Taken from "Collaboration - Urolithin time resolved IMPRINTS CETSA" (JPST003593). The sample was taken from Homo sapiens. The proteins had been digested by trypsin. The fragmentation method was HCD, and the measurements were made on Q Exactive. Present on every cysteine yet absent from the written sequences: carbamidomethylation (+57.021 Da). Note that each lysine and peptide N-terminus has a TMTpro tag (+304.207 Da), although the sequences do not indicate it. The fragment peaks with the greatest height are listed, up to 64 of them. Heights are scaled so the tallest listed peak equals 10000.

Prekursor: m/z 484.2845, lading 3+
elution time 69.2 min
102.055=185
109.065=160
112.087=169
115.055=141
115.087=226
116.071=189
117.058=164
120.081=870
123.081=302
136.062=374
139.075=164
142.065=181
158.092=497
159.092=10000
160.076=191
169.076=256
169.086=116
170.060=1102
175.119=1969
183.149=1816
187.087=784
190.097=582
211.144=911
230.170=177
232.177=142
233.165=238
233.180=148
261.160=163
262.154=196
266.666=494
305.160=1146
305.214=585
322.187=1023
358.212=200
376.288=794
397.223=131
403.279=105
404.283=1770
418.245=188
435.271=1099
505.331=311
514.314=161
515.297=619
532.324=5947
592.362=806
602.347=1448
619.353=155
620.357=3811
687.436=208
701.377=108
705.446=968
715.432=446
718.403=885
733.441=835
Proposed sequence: VESLWPIFR
P(correct): 0.99
Chemical formula: C64[13C]7H108N14[15N]2O16 | Monoisotopic mass: 1449.8305 Da | Intensity explained: 87% | Cleavages seen: 7 of 8 | From protein: Protein BUD31 homolog (BUD31, P41223) | Position in protein: 43-51 | Protein's organism: Homo sapiens | Measured neutral mass: 1449.832 Da
Explained peaks: E immonium 102.055; R-NH3 immonium 112.087; F immonium 120.081; y1-NH3 158.092; W immonium 159.092; y1 175.119; int PI-CO 183.149; int PI 211.144; int IF-CO 233.165; int IF 261.160; y4++ 266.666; y2-NH3 305.160; cleaved tag 305.214; y2 322.187; int PIF 358.212; a1 376.288; int LWP 397.223; b1 404.283; y3-NH3 418.245; y3 435.271; a2 505.331; y4-H2O 514.314; y4-NH3 515.297; y4 532.324; a3 592.362; b3-H2O 602.347; b3 620.357; y5-NH3 701.377; a4 705.446; b4-H2O 715.432; y5 718.403; b4 733.441